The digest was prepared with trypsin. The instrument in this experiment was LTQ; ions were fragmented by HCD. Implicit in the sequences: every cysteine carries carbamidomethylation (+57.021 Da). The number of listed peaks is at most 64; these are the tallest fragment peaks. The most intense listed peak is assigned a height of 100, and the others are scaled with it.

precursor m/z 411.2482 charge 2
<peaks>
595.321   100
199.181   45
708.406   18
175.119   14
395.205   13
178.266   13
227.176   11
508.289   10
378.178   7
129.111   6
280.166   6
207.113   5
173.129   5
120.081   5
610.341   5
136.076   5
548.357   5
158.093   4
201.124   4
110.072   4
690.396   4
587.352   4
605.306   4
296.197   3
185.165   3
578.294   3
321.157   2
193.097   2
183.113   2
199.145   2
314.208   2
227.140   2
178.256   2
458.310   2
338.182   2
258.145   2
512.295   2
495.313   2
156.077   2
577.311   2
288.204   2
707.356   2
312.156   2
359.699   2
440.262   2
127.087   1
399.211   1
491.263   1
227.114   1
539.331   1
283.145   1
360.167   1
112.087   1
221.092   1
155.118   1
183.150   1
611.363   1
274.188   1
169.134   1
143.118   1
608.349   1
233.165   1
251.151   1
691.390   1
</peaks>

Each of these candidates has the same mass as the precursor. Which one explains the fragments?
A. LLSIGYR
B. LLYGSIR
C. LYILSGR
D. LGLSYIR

A, LLSIGYR.

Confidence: 99%
Interpreted peaks:
- 112.087: Imm-R-NH3
- 136.076: Imm-Y
- 158.093: y1-NH3
- 173.129: internal-LS-CO
- 175.119: y1
- 183.113: internal-LS-H2O
- 193.097: internal-GY-CO
- 199.181: a2
- 201.124: internal-LS
- 221.092: internal-GY
- 227.176: b2
- 258.145: internal-SIG
- 296.197: b3-H2O
- 314.208: b3
- 321.157: y2-NH3
- 338.182: y2
- 378.178: y3-NH3
- 395.205: y3
- 491.263: y4-NH3
- 508.289: y4
- 577.311: y5-H2O
- 578.294: y5-NH3
- 595.321: y5
- 690.396: y6-H2O
- 708.406: y6